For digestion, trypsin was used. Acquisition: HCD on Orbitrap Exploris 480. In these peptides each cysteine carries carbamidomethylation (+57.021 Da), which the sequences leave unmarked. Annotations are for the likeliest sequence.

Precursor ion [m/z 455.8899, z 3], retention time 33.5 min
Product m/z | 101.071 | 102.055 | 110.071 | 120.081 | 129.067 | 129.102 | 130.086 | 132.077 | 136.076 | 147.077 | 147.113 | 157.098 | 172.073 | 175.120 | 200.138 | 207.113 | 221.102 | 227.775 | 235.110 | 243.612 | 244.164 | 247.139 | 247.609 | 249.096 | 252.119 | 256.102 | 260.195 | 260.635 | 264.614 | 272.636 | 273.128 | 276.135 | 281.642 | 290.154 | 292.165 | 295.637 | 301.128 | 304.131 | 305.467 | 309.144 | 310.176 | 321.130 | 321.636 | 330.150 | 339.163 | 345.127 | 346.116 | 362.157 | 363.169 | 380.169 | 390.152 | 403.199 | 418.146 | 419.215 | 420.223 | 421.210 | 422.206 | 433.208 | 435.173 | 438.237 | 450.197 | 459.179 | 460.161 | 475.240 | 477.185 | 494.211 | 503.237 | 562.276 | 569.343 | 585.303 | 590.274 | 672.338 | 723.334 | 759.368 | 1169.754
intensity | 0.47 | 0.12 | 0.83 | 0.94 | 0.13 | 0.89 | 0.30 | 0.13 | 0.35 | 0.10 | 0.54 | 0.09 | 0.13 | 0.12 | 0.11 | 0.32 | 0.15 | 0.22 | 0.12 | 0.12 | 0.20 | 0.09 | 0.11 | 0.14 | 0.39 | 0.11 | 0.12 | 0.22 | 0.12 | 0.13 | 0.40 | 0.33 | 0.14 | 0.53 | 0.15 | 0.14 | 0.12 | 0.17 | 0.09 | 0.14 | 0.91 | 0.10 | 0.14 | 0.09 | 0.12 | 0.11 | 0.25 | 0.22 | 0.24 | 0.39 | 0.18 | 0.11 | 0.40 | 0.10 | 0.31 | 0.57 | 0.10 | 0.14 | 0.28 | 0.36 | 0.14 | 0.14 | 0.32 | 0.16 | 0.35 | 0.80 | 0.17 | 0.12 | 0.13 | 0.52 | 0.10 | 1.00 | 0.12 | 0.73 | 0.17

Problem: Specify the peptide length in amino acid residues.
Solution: Residues: 11.

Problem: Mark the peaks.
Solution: 147.113 y1 | 310.176 y2 | 438.237 y3 | 585.303 y4 | 672.338 y5 | 759.368 y6 | 562.276 y9^2 | 380.169 b3 | 494.211 b4 | 247.609 b4^2 | 129.102 y1-H2O | 130.086 y1-NH3 | 292.165 y2-H2O | 147.077 y2-NH3^2 | 420.223 y3-H2O | 421.210 y3-NH3 | 362.157 b3-H2O | 477.185 b4-NH3 | 590.274 b5-NH3 | 295.637 b5-NH3^2 | 207.113 internal-SF-CO | 235.110 internal-SF | 276.135 internal-FQ | 363.169 internal-SFQ | 450.197 internal-SSFQ | 101.071 imm Q | 110.071 imm H | 120.081 imm F | 136.076 imm Y

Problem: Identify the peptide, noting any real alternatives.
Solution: NQHNISSFQYK (99%)

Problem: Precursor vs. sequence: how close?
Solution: We calculate m/z 455.8897, so the error is +0.4 ppm.

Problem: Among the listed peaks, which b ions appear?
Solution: b3 and b4.

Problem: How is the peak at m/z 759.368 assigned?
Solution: mz=759.368; ion=y6; description=the last 6 residues (SSFQYK), charge 1+